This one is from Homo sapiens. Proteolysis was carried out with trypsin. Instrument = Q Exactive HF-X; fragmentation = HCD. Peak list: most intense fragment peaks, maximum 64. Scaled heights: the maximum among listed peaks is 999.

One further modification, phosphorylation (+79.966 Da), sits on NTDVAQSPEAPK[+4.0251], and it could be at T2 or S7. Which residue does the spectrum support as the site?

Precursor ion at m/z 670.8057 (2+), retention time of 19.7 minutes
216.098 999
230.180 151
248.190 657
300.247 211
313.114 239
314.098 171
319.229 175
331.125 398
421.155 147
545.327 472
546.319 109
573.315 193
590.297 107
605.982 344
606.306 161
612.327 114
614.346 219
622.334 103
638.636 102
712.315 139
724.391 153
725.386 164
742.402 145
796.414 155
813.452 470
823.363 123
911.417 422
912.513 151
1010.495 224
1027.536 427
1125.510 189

b2+ at 216.098, b3+ at 331.125 and y8+ at 911.417: consistent with S7, not with T2. The modification sits at S7, so the peptide is NTDVAQS[+79.9663]PEAPK[+4.0251].

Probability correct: 99%
Marked peaks: 216.098 is b2+; 248.190 is y2+; 545.327 is y5+; 1027.536 is y10-H3PO4+; 911.417 is y8+; 331.125 is b3+; 313.114 is b3-H2O+; 1010.495 is y9+; 614.346 is y6-H3PO4+; 1125.510 is y10+; 319.229 is y3+; 314.098 is b3-NH3+; 912.513 is y9-H3PO4+; 230.180 is y2-H2O+; 742.402 is y7-H3PO4+; 712.315 is y6+; 823.363 is y7-NH3+